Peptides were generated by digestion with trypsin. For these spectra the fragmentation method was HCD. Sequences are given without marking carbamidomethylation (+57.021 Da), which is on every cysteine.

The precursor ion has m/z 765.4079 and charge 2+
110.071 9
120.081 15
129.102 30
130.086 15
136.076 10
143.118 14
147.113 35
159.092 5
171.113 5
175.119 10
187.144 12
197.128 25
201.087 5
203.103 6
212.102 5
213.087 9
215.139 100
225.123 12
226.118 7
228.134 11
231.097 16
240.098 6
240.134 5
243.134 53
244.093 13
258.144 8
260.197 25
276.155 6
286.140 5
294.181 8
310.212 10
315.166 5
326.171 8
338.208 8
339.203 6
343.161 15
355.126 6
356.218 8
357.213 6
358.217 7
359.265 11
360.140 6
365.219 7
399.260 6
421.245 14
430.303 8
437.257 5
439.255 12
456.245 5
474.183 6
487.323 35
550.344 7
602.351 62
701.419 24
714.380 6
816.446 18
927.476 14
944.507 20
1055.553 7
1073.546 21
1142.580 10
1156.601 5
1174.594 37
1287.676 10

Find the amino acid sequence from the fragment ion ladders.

The precursor ion (m/z 765.4079, charge 2+) has a neutral mass of 1528.801 Da.

Reading the y ions from the C-terminus, with water plus a proton (19.018) as the start:
y1 147.113: +128.095 = K
y2 260.197: +113.084 = L/I
y3 359.265: +99.068 = V
y4 430.303: +71.038 = A
y5 487.323: +57.020 = G
y6 602.351: +115.028 = a mass that would fit D
y7 701.419: +99.068 = V
y8 816.446: +115.027 = D
y9 944.507: +128.061 = Q
y10 1073.546: +129.039 = E
y11 1174.594: +101.048 = T
y12 1287.676: +113.082 = L/I
Last y -> MH+ (whole peptide): 242.13 = a gap (could be E + L/I, or K + N, in either order)

b-ion series, N-terminus onward, starting at 1.007 (a proton):
b2 243.134: +242.127 = a gap (could be E + L/I, or K + N, in either order)
b3 356.218: +113.084 = L/I

That gives [gap 242.127]LTEQDV[gap 115.028]GAVLK; these steps do not settle the rest. Leu and Ile weigh the same, so both are written L.

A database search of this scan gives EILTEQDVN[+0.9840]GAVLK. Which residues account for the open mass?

242.127: EI, 242.127 by calculation
115.028: N[+0.9840], 115.027 by calculation
Calculated mass 1528.798 Da; observed 1528.801 Da.

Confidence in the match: 99%
Peak identities: y(1)-H2O = 129.102 | y(1)-NH3 = 130.086 | internal-AV-CO = 143.118 | y(1) = 147.113 | internal-AV = 171.113 | internal-TE-CO = 203.103 | internal-TE-H2O = 213.087 | a(2) = 215.139 | b(2)-H2O = 225.123 | internal-GAV = 228.134 | internal-TE = 231.097 | b(2) = 243.134 | internal-QD = 244.093 | y(2) = 260.197 | b(3)-H2O = 338.208 | internal-QDV = 343.161 | b(3) = 356.218 | y(3) = 359.265 | y(4) = 430.303 | b(4)-H2O = 439.255 | internal-TEQD = 474.183 | y(5) = 487.323 | y(6) = 602.351 | y(7) = 701.419 | y(8) = 816.446 | y(9)-NH3 = 927.476 | y(9) = 944.507 | y(10) = 1073.546 | y(11) = 1174.594 | y(12) = 1287.676